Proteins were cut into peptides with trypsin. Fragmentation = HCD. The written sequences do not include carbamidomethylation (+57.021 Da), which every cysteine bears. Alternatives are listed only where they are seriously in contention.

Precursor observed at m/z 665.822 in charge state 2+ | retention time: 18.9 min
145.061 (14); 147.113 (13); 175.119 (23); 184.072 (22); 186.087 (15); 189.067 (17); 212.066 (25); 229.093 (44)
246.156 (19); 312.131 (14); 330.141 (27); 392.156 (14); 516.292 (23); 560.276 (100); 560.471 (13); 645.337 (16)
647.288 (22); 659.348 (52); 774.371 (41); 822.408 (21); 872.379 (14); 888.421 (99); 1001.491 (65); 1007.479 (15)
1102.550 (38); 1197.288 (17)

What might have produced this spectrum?
NNTLNEENNLR
Conf.: very high, 99%
Other candidates: -

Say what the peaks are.
* 175.119 = y1
* 212.066 = b2-17
* 229.093 = b2
* 312.131 = b3-18
* 330.141 = b3
* 516.292 = y4
* 645.337 = y5
* 774.371 = y6
* 888.421 = y7
* 1001.491 = y8
* 1102.550 = y9

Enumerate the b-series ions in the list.
b2 and b3.

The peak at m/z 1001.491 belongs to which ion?
m/z 1001.491 is y8: the last 8 residues (LNEENNLR), charge 1+.